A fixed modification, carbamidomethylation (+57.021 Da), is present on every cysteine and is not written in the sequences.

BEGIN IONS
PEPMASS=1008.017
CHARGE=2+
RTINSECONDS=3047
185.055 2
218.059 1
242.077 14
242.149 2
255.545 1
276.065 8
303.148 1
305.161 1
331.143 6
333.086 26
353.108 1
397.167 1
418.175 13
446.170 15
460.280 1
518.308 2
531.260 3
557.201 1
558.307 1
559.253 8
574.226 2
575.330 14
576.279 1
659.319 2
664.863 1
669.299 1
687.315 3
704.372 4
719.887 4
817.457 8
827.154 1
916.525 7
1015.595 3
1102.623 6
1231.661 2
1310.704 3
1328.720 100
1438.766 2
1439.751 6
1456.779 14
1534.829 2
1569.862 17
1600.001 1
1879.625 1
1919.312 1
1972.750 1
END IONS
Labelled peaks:
1328.720	y(12)
333.086	b(3)
1569.862	y(14)
446.170	b(4)
575.330	y(5)
1456.779	y(13)
418.175	a(4)
276.065	b(2)
817.457	y(7)
559.253	b(5)
916.525	y(8)
1102.623	y(10)
1439.751	y(13)-NH3
331.143	CGI internal
704.372	y(6)
719.887	y(13)-H2O^2+
687.315	b(6)
531.260	a(5)
1310.704	y(12)-H2O
1015.595	y(9)
242.149	LQ internal
659.319	a(6)
1438.766	y(13)-H2O
518.308	y(4)
1231.661	y(11)
664.863	y(12)^2+
669.299	b(6)-H2O
218.059	CG internal
305.161	y(2)-NH3
558.307	y(5)-NH3
Top candidate: DCGILQPESVVLEGPVFR
Posterior probability: 0.99
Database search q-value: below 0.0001; From protein: Calcium-transporting ATPase (CTHT_0042900, G0SAN4); Species: Chaetomium thermophilum; Observed mass: 2014.019 Da

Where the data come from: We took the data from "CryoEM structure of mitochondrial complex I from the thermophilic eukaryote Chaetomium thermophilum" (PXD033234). organism=Thermochaetoides thermophila. Conditions of this sample: material: purified mitochondrial complex I. The digesting enzyme was trypsin. Which instrument and fragmentation? Orbitrap Fusion Lumos and HCD.